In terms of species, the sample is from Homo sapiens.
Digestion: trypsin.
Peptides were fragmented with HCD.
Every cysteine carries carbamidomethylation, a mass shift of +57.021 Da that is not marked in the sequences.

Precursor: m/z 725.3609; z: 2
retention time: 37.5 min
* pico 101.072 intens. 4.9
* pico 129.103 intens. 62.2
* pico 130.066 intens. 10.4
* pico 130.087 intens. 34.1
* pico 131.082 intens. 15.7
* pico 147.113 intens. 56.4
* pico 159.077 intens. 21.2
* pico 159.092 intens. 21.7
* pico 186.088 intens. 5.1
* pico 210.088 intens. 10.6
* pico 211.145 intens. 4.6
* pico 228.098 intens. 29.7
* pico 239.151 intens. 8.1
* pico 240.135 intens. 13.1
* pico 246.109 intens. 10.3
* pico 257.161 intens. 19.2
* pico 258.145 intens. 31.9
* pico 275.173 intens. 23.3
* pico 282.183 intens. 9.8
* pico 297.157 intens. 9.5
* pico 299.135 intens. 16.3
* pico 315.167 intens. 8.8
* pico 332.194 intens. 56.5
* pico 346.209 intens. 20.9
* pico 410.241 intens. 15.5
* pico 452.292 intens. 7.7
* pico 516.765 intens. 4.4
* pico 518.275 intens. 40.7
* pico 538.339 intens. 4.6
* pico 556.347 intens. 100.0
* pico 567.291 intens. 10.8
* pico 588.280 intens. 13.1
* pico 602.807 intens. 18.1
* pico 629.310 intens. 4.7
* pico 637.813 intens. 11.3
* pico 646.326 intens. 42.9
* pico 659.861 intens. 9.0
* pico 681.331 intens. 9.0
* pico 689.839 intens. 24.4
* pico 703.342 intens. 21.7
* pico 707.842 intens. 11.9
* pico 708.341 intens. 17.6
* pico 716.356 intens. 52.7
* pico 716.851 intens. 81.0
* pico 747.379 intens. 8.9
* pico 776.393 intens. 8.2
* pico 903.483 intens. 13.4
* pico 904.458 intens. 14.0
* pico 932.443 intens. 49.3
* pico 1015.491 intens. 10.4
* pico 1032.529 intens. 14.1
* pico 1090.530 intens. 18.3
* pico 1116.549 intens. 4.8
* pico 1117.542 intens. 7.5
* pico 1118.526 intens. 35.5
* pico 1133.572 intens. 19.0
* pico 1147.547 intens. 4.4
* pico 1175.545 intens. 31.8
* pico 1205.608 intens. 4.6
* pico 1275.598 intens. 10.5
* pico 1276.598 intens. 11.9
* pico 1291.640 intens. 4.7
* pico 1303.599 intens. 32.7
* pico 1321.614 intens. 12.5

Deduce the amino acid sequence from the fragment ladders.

The precursor m/z of 725.3609 at charge 2+ translates to a neutral mass of 1448.707 Da.

y series from the C-terminal end, starting value H2O + H+ (19.018):
y1 147.113: +128.095 = K
y2 275.173: +128.060 = Q
y3 332.194: +57.021 = G
y4 518.275: +186.081 = W
y5 646.326: +128.051 = Q
y6 747.379: +101.053 = T
y7 903.483: +156.104 = R
y8 1032.529: +129.046 = E
y9 1133.572: +101.043 = T
y11 1291.640: +158.068 = a gap that could be A + S, or G + T
Delta mass, final y ion to intact peptide (MH+): 158.07 = a gap that could be A + S, or G + T

Reading the b ions from the N-terminus, with a proton (1.007) as the start:
b2 159.077: +158.070 = a gap that could be A + S, or G + T
b3 246.109: +87.032 = S
b? 703.342: +457.233 = unidentified residues
b? 932.443: +229.101 = a gap that could be Q + T
b? 1118.526: +186.083 = W
b? 1175.545: +57.019 = G
b? 1303.599: +128.054 = Q
From the last b ion up to MH+ less water: 128.10 = K

The complement of y 1133.572 lies 71.04 from b 246.109: A

Combined: [gap 158.070]SATERTQWGQK. These steps give only the mass of each gap.

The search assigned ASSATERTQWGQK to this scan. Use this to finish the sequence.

AS accounts for the 158.070 gap (calc. 158.069).
Calculated mass 1448.701 Da; observed 1448.707 Da.

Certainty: confident, 99%
Annotation: 101.072: Imm-Q, 129.103: y1-18, 130.087: y1-17, 131.082: a2, 147.113: y1, 159.077: b2, 159.092: Imm-W, 186.088: int. GQ, 228.098: b3-18, 246.109: b3, 257.161: y2-18, 258.145: y2-17, 275.173: y2, 299.135: b4-18, 315.167: y3-17, 332.194: y3, 516.765: y8^2, 518.275: y4, 567.291: y9^2, 588.280: b11^2, 602.807: y10^2, 629.310: y5-17, 637.813: y11-17^2, 646.326: y5, 681.331: y12-17^2, 689.839: y12^2, 703.342: b7, 716.356: prec-18^2, 716.851: prec-17^2, 747.379: y6, 903.483: y7, 932.443: b9, 1015.491: y8-17, 1032.529: y8, 1090.530: a10, 1116.549: y9-17, 1118.526: b10, 1133.572: y9, 1147.547: a11, 1175.545: b11, 1291.640: y11, 1303.599: b12